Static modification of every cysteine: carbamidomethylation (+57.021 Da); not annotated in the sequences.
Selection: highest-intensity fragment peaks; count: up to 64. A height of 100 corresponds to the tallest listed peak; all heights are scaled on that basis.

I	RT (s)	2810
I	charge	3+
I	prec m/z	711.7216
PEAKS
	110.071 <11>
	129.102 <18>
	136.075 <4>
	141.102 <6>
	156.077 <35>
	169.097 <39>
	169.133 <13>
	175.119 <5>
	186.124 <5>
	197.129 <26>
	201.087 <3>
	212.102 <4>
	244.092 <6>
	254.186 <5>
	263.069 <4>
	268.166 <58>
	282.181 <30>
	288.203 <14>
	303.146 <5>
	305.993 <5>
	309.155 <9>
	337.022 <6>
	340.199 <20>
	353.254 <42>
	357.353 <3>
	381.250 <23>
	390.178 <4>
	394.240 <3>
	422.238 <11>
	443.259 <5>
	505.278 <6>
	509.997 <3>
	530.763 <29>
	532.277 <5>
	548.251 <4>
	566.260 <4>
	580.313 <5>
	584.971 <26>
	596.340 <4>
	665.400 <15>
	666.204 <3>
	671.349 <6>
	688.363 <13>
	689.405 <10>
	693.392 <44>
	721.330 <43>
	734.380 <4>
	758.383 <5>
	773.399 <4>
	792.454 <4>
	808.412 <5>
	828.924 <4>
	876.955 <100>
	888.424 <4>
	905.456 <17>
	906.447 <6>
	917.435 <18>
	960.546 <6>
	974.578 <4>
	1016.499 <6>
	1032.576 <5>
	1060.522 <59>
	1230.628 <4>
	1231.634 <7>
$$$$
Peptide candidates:
  VPAIPPNLTGIPGGKPAYSFH	99%
Modified residues: none
Elemental formula: C101H153N25O26
Calculated monoisotopic mass: 2132.1419 Da
Share of listed intensity explained: 68%
From protein: Transducin-like enhancer protein 4 (TLE4, Q04727)
Location: 432-452
Protein's organism: Homo sapiens
Precursor neutral mass: 2132.143 Da
Residues whose order the peaks leave open: V1-P2, P5-N7, L8-T9, P12-G13, G14-K15, P16-Y18
Peak labels: 110.071: Imm-H, 136.075: Imm-Y, 141.102: int(PA-CO), 156.077: y1, 169.097: int(PA), 169.133: a2, 186.124: int(GK), 197.129: b2, 212.102: int(PN), 268.166: b3, 282.181: int(PAI), 303.146: y2, 309.155: int(PPN), 340.199: int(PGGK), 353.254: a4, 381.250: b4, 390.178: y3, 422.238: int(IPPN), 530.763: y10^2, 566.260: int(PAYSF), 580.313: int(PPNLTG), 596.340: int(PNLTGI), 689.405: b7, 721.330: y6, 876.955: y17^2, 906.447: y8, 960.546: b10, 1060.522: y10, 1230.628: y12

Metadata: organism=Homo sapiens. The fragments were produced by HCD.